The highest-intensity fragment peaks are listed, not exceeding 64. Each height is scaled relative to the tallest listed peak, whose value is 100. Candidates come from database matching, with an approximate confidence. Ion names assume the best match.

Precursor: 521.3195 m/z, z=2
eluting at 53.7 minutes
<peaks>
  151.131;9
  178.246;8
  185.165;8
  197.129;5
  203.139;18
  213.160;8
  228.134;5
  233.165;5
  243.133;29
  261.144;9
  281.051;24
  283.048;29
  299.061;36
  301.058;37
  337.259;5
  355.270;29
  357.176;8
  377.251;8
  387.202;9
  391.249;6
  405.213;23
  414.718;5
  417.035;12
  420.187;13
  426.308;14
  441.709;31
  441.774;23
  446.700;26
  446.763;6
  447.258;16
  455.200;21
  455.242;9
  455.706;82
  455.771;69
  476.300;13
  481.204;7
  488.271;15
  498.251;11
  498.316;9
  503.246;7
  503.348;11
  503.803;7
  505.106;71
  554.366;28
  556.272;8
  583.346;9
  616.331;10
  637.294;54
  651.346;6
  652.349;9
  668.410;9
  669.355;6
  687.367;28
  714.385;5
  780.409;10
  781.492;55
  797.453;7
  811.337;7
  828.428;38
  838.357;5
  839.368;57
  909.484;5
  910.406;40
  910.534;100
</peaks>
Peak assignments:
y2 +EL 261.144
y4 +NL 488.271
y5 +Q 616.331
y6 +A 687.367
b3 +KLI 355.270
b4 +A 426.308
b5 +Q 554.366
b6 +N 668.410
b7 +L 781.492
b7++ 391.249
b8 +E 910.534
b8++ 455.771
y2-H2O 243.133
y6-H2O 669.355
b3-H2O 337.259
b8-H2O++ 446.763
b8-NH3++ 447.258
internal NLE 357.176
Peptide candidates:
  KLIAQNLEL 0.99
Mods: none
Precursor error: +1.4 ppm
Share of listed intensity explained: 34%
Bonds covered: 6 of 8
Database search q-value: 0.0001
Protein match: Kinesin-like protein KIF11 (KIF11, P52732)
Protein positions: 890-898
Protein's organism: Homo sapiens
Precursor neutral mass: 1040.624 Da
Stretches of unproven order: K1-I3

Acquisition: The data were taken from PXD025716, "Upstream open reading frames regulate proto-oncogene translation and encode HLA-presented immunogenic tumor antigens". Sampled organism(s): Homo sapiens. Sample details: material: CD34-enriched hematopoietic progenitor cells from mobilized blood; clinical group: benign (no hematological malignancy); extract: HLA class I peptides (W6/32 immunoaffinity); method: nano-LC-MS/MS, Orbitrap Fusion Lumos, CID, positive. Measurement was carried out with no protease digestion. Fragmentation = CID.